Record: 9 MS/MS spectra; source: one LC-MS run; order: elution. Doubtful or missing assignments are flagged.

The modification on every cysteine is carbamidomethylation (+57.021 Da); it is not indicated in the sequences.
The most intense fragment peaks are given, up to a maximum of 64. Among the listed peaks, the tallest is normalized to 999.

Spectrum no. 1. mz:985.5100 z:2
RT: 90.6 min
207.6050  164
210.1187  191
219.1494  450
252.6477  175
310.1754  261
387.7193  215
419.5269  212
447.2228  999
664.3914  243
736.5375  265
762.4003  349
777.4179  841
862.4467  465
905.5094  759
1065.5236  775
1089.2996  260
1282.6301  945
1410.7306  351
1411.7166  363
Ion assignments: 219.1494 a2 | 310.1754 y2 | 447.2228 b4 | 762.4003 y13^2 | 777.4179 y7 | 862.4467 y15^2 | 905.5094 y8 | 1065.5236 b9 | 1282.6301 y11 | 1410.7306 y12
Leading candidate: FVAEIKDFDKPLAGEYK
Chance of being right: 0.90
Formula: C93H140N20O27; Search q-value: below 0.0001; From protein: Ig-like domain-containing protein (zig-12, Q21465); Position in protein: 62-78; Precursor neutral mass: 1969.005 Da

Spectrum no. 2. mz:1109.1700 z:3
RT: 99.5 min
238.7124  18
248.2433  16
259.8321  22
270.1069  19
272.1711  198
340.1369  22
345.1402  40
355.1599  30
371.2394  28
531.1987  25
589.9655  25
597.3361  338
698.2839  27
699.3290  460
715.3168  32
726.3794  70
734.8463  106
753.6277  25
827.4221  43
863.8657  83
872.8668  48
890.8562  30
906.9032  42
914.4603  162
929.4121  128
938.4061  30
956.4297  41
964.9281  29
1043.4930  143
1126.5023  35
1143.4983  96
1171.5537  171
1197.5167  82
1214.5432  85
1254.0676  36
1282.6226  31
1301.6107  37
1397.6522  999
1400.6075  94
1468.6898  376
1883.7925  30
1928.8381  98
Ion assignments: 272.1711 y2 | 340.1369 b3-H2O | 345.1402 TEN internal | 355.1599 APEG internal | 371.2394 y3 | 597.3361 y5 | 699.3290 y13^2 | 726.3794 y6 | 734.8463 y14^2 | 827.4221 y7 | 863.8657 b16-H2O^2 | 872.8668 b16^2 | 914.4603 y8 | 929.4121 b17^2 | 956.4297 b18-NH3^2 | 964.9281 b18^2 | 1043.4930 y9 | 1143.4983 b10 | 1171.5537 y11 | 1197.5167 b11-NH3 | 1214.5432 b11 | 1397.6522 y13 | 1400.6075 b13 | 1468.6898 y14 | 1928.8381 b18
Leading candidate: GNWGDQKDELAGETENIAPEGAESTEPEVPR
Chance of being right: 0.90
Formula: C139H213N39O56; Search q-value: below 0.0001; From protein: Hyaluronan/mRNA-binding protein domain-containing protein (vig-1, H2KYR1); Position in protein: 203-233; Precursor neutral mass: 3324.488 Da

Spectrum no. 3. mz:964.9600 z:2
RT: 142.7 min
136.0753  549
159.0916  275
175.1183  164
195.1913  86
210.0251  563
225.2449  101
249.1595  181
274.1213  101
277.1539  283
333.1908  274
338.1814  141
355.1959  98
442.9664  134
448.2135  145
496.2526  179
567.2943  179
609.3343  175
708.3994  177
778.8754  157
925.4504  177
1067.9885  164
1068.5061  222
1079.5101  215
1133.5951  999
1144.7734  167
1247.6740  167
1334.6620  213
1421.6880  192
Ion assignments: 136.0753 imm(Y) | 159.0916 imm(W) | 175.1183 y1 | 338.1814 y2 | 496.2526 y4 | 567.2943 y10^2 | 609.3343 y5 | 708.3994 y6 | 1133.5951 y10 | 1334.6620 y12 | 1421.6880 y13
Leading candidate: FSSWSSNPVNDVLSAYR
Chance of being right: 0.99
Formula: C86H125N23O28; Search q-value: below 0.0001; From protein: Acyl-coenzyme A oxidase acox-3 (acox-3, Q20992); Position in protein: 474-490; Precursor neutral mass: 1927.905 Da

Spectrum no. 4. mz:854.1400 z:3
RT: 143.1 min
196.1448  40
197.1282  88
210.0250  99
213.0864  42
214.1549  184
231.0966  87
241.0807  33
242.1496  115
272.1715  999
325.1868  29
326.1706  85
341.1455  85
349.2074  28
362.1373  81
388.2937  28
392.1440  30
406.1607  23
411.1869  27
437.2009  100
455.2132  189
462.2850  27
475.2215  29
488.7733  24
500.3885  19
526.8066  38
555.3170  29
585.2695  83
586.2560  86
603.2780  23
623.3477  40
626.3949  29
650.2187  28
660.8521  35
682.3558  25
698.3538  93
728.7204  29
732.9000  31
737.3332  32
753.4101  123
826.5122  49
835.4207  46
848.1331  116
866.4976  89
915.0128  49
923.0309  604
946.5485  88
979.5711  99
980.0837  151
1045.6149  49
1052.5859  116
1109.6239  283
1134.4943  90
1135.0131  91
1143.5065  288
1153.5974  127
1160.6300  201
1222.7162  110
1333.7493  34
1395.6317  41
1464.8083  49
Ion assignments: 214.1549 a2 | 242.1496 b2 | 325.1868 b3-H2O | 326.1706 b3-NH3 | 362.1373 TEM internal | 388.2937 y3 | 455.2132 b4-NH3 | 475.2215 ITEM internal | 526.8066 y9^2 | 555.3170 y10^2 | 585.2695 b5-H2O | 586.2560 b5-NH3 | 603.2780 b5 | 623.3477 PGILNQ internal | 626.3949 y5 | 698.3538 b6-H2O | 826.5122 y7 | 848.1331 precursor-H2O^3 | 923.0309 y17^2 | 979.5711 y18^2 | 1109.6239 y10 | 1222.7162 y11 | 1333.7493 y12-NH3 | 1464.8083 y13
Leading candidate: QITEMLPGILNQLGPESLTHLKK
Chance of being right: 0.90
Formula: C114H194N30O34S; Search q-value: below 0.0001; From protein: Transcription factor BTF3 homolog (icd-1, Q18885); Position in protein: 100-122; Precursor neutral mass: 2559.398 Da

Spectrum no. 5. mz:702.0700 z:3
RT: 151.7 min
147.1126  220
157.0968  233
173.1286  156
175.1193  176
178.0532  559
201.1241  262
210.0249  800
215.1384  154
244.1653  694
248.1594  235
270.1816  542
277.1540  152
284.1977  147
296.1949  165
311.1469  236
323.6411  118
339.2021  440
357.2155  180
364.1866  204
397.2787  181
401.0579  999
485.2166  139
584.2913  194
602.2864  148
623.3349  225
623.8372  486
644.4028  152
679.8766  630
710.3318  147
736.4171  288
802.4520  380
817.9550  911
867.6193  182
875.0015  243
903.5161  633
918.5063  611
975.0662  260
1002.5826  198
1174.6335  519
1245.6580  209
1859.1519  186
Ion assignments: 147.1126 y1 | 157.0968 b2 | 173.1286 LS-CO internal | 201.1241 LS internal | 215.1384 IT internal | 248.1594 y2 | 270.1816 b3 | 277.1540 LY internal | 339.2021 b4-H2O | 357.2155 b4 | 364.1866 SLY internal | 623.3349 y12^2 | 679.8766 y13^2 | 736.4171 y14^2 | 817.9550 y15^2 | 903.5161 y8 | 1002.5826 y9 | 1174.6335 y11 | 1245.6580 y12
Leading candidate: GVLSLYILAGDVKDAEVITK
Chance of being right: 0.99
Formula: C96H162N22O30; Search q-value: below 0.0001; From protein: Microtubule-associated protein homolog maph-1.1 (maph-1.1, P91859); Position in protein: 133-152; Precursor neutral mass: 2103.188 Da

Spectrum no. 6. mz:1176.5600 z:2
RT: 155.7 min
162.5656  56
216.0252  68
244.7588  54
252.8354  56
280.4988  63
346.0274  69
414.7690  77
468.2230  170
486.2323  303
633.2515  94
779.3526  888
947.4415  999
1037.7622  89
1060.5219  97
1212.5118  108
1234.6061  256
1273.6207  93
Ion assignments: 468.2230 b4-H2O | 486.2323 b4 | 633.2515 PYENE internal | 779.3526 y6 | 947.4415 y8 | 1060.5219 y9
Leading candidate: EIWGIDQFESSLPAPYENEK
Chance of being right: 0.90
Formula: C107H154N24O36; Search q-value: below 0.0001; From protein: Alpha-1,4 glucan phosphorylase (pygl-1, Q9N5U1); Position in protein: 861-880; Precursor neutral mass: 2351.105 Da

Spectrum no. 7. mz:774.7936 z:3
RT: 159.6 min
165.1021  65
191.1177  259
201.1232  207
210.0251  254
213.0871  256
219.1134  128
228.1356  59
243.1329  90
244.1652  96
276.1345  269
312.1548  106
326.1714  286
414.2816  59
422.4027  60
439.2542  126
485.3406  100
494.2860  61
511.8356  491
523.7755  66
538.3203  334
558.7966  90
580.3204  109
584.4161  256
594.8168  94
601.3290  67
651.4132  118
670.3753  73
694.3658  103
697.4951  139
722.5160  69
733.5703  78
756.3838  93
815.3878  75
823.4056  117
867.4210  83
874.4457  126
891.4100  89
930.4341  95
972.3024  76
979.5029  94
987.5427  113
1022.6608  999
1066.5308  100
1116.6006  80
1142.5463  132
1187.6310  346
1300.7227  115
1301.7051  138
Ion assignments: 213.0871 PD internal | 243.1329 LE internal | 244.1652 y2 | 276.1345 b2 | 326.1714 IPD internal | 439.2542 IPDL internal | 485.3406 y4 | 494.2860 b8^2 | 511.8356 y9^2 | 538.3203 PDLLV internal | 558.7966 b9^2 | 584.4161 y5 | 697.4951 y6 | 987.5427 b8 | 1022.6608 y9 | 1116.6006 b9 | 1187.6310 b10 | 1300.7227 b11
Leading candidate: FQLEKEVIEAIPDLLVIKPK
Chance of being right: 0.90
Formula: C110H184N24O30; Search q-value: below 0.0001; From protein: dTDP-4-dehydrorhamnose 3,5-epimerase (rml-3, Q17993); Position in protein: 10-29; Precursor neutral mass: 2321.359 Da

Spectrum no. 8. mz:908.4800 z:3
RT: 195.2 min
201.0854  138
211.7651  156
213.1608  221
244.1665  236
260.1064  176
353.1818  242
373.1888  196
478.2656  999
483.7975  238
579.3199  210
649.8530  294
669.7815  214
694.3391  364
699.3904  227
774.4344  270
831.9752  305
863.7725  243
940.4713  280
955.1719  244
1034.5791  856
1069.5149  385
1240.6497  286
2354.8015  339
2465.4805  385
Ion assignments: 478.2656 y4 | 649.8530 b12^2 | 694.3391 y6 | 699.3904 b13^2 | 940.4713 y8 | 1069.5149 y9
Leading candidate: MPGVVTKPFEVLVVSAEFVTDPFSK
Chance of being right: 0.90
Formula: C128H199N27O36S; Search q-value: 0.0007; From protein: Methionine synthase reductase (mtrr-1, Q17574); Position in protein: 266-290; Precursor neutral mass: 2722.418 Da

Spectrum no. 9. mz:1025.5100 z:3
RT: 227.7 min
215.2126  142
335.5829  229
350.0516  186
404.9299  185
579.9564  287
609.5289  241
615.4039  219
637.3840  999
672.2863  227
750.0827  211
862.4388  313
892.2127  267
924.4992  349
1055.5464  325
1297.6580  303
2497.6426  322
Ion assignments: 862.4388 b7 | 924.4992 y8 | 1055.5464 y9 | 1297.6580 y11
Leading candidate: ILFCTNLPDSATAEMLEIMFNQFAGLK
Chance of being right: 0.60
Precursor neutral mass: 3073.508 Da

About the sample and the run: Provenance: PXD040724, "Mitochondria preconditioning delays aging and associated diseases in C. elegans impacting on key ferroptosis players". The material is from Caenorhabditis elegans. Sample details: material: whole worms; extract: tryptic digest of worm lysate. Cleavage enzyme: trypsin. The mass spectrometer used for acquisition was Q Exactive.